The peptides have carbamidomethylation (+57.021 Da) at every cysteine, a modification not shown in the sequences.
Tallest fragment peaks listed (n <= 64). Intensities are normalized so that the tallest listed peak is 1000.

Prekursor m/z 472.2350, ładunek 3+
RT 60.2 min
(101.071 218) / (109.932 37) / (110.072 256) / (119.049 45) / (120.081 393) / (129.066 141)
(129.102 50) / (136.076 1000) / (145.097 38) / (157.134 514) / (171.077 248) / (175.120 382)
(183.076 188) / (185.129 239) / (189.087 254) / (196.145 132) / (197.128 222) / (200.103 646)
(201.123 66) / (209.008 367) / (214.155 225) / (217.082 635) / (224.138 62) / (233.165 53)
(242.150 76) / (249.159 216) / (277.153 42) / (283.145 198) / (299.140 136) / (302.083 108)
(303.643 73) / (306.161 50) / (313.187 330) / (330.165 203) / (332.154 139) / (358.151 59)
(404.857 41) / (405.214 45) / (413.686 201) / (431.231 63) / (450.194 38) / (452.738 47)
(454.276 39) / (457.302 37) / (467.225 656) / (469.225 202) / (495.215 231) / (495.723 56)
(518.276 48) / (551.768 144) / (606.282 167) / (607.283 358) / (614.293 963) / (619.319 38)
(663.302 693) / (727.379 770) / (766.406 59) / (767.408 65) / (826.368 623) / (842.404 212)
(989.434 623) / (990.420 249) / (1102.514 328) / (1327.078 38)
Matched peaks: 175.120 (y1), 306.161 (y2), 469.225 (y3), 606.282 (y4), 303.643 (y4(2+)), 663.302 (y5), 332.154 (y5(2+)), 826.368 (y6), 413.686 (y6(2+)), 989.434 (y7), 495.215 (y7(2+)), 1102.514 (y8), 551.768 (y8(2+)), 185.129 (b2), 313.187 (b3), 607.283 (y9-NH3(2+)), 157.134 (a2), 200.103 (internal AQ), 214.155 (internal QL-CO), 242.150 (internal QL), 249.159 (internal LY-CO), 277.153 (internal LY), 358.151 (internal YGH), 405.214 (internal QLY), 101.071 (imm. Q), 110.072 (imm. H), 136.076 (imm. Y)
Sequence: IAQLYYGHYMR
Match probability: 99%
Modified residues: none | Precursor mass error: -2.2 ppm | Cleavages seen: 9 of 10 | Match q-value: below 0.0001
Likely also present: TDLFYER [z=2] - 217.082 (b2), 330.165 (b3), 467.225 (y3), 614.293 (y4), 727.379 (y5), 842.404 (y6)

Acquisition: Organism: Arabidopsis thaliana. For digestion, trypsin was used. Mass spectrometer: Q Exactive HF. Fragmentation method: HCD.